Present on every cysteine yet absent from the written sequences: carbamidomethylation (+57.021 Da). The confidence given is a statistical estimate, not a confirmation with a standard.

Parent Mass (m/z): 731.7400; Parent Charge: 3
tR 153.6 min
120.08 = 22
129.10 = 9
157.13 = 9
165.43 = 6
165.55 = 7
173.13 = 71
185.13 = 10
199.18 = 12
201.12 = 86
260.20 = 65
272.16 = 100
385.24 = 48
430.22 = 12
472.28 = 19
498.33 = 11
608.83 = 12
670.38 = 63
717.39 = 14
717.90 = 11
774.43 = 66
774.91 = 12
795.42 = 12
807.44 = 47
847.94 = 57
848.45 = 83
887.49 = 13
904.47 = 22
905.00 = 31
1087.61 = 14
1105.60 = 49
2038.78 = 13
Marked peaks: 260.20 -> y2 +LK, 472.28 -> y4 +PD, 670.38 -> y6 +PT, 807.44 -> y7 +H, 1105.60 -> y10 +GQL, 717.39 -> y13^2 +SLQ, 847.94 -> y15^2 +FN, 201.12 -> b2 +SL, 272.16 -> b3 +A, 385.24 -> b4 +L, 498.33 -> b5 +I, 1087.61 -> b10, 129.10 -> y1-18, 608.83 -> y11-17^2, 173.13 -> a2, 157.13 -> LA-28 internal, 185.13 -> LA internal, 120.08 -> imm(F), 848.45 -> y15^2 isotope
Sequence: SLALIFNSLQGQLHPTPDLK via the M+1 peak, probability 85%; alternatively something unlisted, probability 15%
Mods: none
Molecular formula: C100H162N26O29
Calculated monoisotopic mass: 2191.2001 Da
Matched intensity: 78%
From protein: Kinesin-like protein KIF20A (KIF20A, O95235)
Neutral mass: 2192.198 Da (M+1 peak)
Residues whose order the peaks leave open: S1-L2, F6-N7, S8-Q10, G11-L13, P15-T16, P17-D18, L19-K20

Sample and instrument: In terms of species, the sample is from Homo sapiens. Experimental condition: run type: fraction series; strain: HEK293; material: cells; dose: 250 µg peptide; fraction: 04. Proteolysis was carried out with trypsin. The peptide ions were fragmented by HCD.